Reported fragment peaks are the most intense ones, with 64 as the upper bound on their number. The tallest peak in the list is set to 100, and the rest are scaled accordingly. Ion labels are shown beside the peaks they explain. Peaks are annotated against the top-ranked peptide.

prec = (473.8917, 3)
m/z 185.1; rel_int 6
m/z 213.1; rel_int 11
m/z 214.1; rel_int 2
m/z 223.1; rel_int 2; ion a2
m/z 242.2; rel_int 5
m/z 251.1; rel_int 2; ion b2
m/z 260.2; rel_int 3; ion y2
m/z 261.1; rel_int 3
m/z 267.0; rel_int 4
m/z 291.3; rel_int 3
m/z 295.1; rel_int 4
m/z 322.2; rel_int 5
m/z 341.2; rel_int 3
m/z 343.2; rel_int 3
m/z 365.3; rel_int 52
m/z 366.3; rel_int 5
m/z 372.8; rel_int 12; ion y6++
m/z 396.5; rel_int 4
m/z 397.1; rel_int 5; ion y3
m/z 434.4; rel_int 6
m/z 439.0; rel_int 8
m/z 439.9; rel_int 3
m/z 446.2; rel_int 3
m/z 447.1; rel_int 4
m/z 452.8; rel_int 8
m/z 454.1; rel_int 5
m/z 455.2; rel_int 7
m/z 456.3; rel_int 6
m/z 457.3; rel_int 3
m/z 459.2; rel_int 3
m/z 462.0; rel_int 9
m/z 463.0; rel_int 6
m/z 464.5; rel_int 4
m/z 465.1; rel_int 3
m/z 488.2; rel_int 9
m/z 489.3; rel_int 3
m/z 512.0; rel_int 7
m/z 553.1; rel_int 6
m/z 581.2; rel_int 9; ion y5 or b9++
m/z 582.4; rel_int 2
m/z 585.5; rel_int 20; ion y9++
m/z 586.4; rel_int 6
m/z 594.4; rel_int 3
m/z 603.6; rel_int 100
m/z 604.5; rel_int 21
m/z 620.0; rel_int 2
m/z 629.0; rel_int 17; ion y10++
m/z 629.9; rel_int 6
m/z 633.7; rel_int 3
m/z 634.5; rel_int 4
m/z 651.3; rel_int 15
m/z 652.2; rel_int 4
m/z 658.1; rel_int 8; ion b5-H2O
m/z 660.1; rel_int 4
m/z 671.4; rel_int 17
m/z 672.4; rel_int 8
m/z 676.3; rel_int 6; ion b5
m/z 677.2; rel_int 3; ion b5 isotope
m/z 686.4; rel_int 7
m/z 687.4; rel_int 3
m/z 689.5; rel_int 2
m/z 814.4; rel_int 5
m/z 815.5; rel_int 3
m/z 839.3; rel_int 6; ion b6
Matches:
* YSM[Oxidation]YDYLAHIK: 0.90
Mass error: -0.5 ppm
Cleavages seen: 6 of 10
Measured neutral mass: 1418.653 Da
Order not shown by the fragments: M3-D5, L7-A8, I10-K11

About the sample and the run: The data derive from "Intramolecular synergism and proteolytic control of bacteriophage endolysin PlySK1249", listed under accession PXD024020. The study's record names Streptococcus agalactiae FSL S3-026 and Streptococcus dysgalactiae subsp. equisimilis SK1249. The digestion used trypsin. Fragment tolerance: 0.5 m/z.